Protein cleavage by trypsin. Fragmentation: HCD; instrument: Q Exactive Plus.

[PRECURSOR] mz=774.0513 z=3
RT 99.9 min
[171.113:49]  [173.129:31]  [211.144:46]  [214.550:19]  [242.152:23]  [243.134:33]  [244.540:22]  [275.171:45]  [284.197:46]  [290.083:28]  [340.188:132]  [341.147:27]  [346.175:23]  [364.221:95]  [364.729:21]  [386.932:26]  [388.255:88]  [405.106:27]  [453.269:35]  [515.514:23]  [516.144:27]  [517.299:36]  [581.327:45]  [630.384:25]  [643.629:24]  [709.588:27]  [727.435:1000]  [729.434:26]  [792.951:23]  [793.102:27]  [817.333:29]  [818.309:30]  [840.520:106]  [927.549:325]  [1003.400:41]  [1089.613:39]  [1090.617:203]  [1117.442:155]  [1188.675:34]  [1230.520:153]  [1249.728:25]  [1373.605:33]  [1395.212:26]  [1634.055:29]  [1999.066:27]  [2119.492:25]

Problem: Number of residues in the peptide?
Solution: Length: 20 residues.

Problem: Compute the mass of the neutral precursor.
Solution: 2319.132 Da, the result of (m/z minus 1.00728) times 3.

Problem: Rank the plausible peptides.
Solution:
* AVIEC(cam)EDADNLYSIPLELQK (prob. 99%)

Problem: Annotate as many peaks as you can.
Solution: y6 = 727.435 | y8 = 927.549 | y9 = 1090.617 | b10 = 1117.442 | b11 = 1230.520 | int. PLE = 340.188 | y7 = 840.520 | y6^2+ = 364.221 | y3 = 388.255 | b2 = 171.113 | int. IP = 211.144 | b3 = 284.197 | y2 = 275.171 | int. PLELQ = 581.327 | b9 = 1003.400 | y4 = 517.299 | int. IPLE = 453.269 | int. IE = 243.134 | b7 = 817.333 | int. EC(cam) = 290.083 | int. C(cam)ED = 405.106 | y5 = 630.384 | int. LQ = 242.152

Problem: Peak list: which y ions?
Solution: y2, y3, y4, y5, y6, y7, y8 and y9.